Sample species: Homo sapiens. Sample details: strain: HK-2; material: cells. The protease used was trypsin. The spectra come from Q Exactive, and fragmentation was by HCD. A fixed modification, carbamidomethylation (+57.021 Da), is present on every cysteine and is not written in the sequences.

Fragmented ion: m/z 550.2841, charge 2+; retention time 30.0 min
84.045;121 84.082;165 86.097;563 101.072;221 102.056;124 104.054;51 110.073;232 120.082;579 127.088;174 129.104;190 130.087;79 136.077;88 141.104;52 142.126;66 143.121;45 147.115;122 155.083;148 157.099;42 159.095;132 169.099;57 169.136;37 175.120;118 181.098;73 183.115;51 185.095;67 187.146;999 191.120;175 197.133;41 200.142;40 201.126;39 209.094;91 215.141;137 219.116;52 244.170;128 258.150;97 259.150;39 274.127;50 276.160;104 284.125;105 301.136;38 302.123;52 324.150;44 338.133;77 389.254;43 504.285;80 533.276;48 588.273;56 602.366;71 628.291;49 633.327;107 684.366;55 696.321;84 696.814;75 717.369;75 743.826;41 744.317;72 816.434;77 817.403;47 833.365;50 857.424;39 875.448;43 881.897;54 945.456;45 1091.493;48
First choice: GPEVDMNLPK [0.70]; else none of these [0.30]
Measured neutral mass: 1098.554 Da
Identified fragments: 147.12 [y1 +K], 244.17 [y2 +P], 717.37 [y6], 816.43 [y7 +V], 155.08 [b2 +GP], 284.13 [b3 +E], 129.10 [y1-18], 130.09 [y1-17], 127.09 [a2], 84.05 [imm(E-18)], 84.08 [imm(K-17)], 86.10 [imm(L/I)], 102.06 [imm(E)], 104.05 [imm(M)]